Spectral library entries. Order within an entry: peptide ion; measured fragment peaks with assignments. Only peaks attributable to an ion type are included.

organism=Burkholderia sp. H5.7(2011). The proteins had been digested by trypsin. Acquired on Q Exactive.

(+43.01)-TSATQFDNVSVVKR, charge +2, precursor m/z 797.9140
[145.061, 8] "b1",[175.118, 28] "y1"
[214.081, 28] "b2-H2O",[230.076, 7] "int DN"
[230.112, 15] "int TQ",[232.091, 6] "b2"
[242.112, 14] "int SAT-H2O",[260.123, 8] "int SAT"
[285.118, 41] "b3-H2O",[303.129, 34] "b3"
[303.213, 14] "y2",[386.165, 26] "b4-H2O"
[402.281, 21] "y3",[404.174, 25] "b4"
[501.346, 8] "y4",[532.227, 3] "b5"
[587.322, 7] "y10-H2O++",[587.812, 14] "y10-NH3++"
[588.382, 34] "y5",[596.324, 7] "y10++"
[637.840, 3] "y11-H2O++",[646.852, 24] "y11++"
[673.365, 3] "y12-H2O++",[679.299, 4] "b6"
[682.364, 14] "y12++",[687.446, 11] "y6"
[716.870, 9] "y13-H2O++",[725.883, 24] "y13++"
[784.452, 3] "y7-NH3",[789.393, 10] "precursor-NH3++"
[801.491, 43] "y7",[899.486, 4] "y8-NH3"
[916.517, 70] "y8",[1007.431, 3] "b9"
[1046.558, 10] "y9-NH3",[1063.585, 100] "y9"
[1173.644, 4] "y10-H2O",[1174.616, 16] "y10-NH3"
[1191.641, 50] "y10",[1292.691, 42] "y11"
[1363.714, 3] "y12"
Confidence: probable, 90%

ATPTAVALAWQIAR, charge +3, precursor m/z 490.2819
[143.118, 13] "int AV-CO",[145.097, 50] "a2"
[157.135, 9] "int AL-CO",[159.092, 100] "W immonium"
[171.113, 18] "int AV",[173.092, 44] "b2"
[175.119, 40] "y1",[181.097, 16] "int TP-H2O"
[185.129, 6] "int AL",[199.108, 16] "int TP"
[242.151, 13] "a3",[246.157, 25] "y2"
[252.135, 25] "b3-H2O",[258.124, 11] "int AW"
[270.145, 30] "b3",[315.145, 6] "int WQ"
[328.681, 11] "y5-NH3++",[337.193, 6] "y5++"
[359.241, 55] "y3",[369.213, 22] "int PTAV"
[440.251, 39] "int PTAVA",[469.289, 6] "y4-H2O"
[470.272, 27] "y4-NH3",[487.299, 95] "y4"
[523.292, 18] "b6-H2O",[553.332, 26] "int PTAVAL"
[594.325, 13] "b7-H2O",[612.334, 5] "b7"
[656.355, 5] "y5-NH3",[673.380, 88] "y5"
[744.415, 67] "y6",[857.497, 25] "y7"
[928.533, 34] "y8",[1027.598, 11] "y9"
[1098.636, 17] "y10",[1199.680, 10] "y11"
Confidence: confident, 99%